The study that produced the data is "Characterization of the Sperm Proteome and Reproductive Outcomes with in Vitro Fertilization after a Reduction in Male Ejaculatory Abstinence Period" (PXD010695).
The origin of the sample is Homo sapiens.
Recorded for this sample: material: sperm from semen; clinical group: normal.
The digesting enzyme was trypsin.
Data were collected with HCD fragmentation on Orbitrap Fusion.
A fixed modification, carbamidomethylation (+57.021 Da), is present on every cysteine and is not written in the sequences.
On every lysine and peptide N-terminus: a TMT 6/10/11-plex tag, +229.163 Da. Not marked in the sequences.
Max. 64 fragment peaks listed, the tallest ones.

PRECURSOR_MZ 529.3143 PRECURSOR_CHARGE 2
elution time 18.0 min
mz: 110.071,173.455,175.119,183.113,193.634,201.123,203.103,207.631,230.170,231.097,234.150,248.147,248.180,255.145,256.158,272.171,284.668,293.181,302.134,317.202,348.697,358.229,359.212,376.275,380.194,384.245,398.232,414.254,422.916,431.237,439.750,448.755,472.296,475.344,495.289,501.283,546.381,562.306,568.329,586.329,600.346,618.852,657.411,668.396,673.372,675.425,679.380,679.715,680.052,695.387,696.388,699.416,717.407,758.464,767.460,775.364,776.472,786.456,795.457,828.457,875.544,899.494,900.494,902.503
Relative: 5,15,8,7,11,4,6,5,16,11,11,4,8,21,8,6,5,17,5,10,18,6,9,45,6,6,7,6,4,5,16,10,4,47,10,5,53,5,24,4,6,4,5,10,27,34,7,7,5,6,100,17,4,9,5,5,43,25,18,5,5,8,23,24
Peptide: EISNLPR (prob. 0.95)
Modifications: only the fixed ones | Formula: C43[13C]4H81N12[15N]O14 | Calculated mass: 1056.6130 Da | Precursor mass error: +0.9 ppm | Share of listed intensity explained: 16% | Bonds covered: 5 of 6 | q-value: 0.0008 | Observed mass: 1056.614 Da | Order not fixed by the main ion series: S3-N4
Fragment assignments: y1 at 175.119, tag ion at 230.170, y2-NH3 at 255.145, y2 at 272.171, b1 at 359.212, b2 at 472.296, y5 at 586.329, b4 at 673.372, y6 at 699.416, a5 at 758.464, b5 at 786.456